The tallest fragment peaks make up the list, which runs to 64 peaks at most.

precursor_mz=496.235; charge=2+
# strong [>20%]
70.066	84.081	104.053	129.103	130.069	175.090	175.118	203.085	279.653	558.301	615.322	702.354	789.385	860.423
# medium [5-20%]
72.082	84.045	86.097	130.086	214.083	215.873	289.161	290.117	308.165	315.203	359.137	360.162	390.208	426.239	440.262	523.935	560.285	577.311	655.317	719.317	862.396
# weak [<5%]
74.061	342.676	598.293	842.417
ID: MASSGPATNR
Chance of being right: 99%
Modified residues: none; Chemical formula: C38H66N14O15S; Theoretical neutral mass: 990.4553 Da; Explained intensity: 69%; From protein: MAX gene-associated protein (Mga, A2AWL7); Residues: 1496-1505; Protein's organism: Mus musculus; Residues the ladder does not order: P6-A7
Identified fragments: 175.090 is a2, 789.385 is y8, 104.053 is imm M, 203.085 is b2, 615.322 is y6, 558.301 is y5, 70.066 is imm P, 702.354 is y7, 860.423 is y9, 175.118 is y1, 279.653 is y5++, 290.117 is b3, 390.208 is y3, 308.165 is y6++, 289.161 is y2, 359.137 is b4-H2O, 342.676 is y7-H2O++, 74.061 is imm T, 598.293 is y6-NH3, 842.417 is y9-H2O

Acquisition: organism=Mus musculus. Sample details: material: nuclear extract; extract: GFP-trap immunoprecipitate. Proteins were subjected to digestion with trypsin. The instrument in this experiment was Q Exactive HF-X; ions were fragmented by HCD.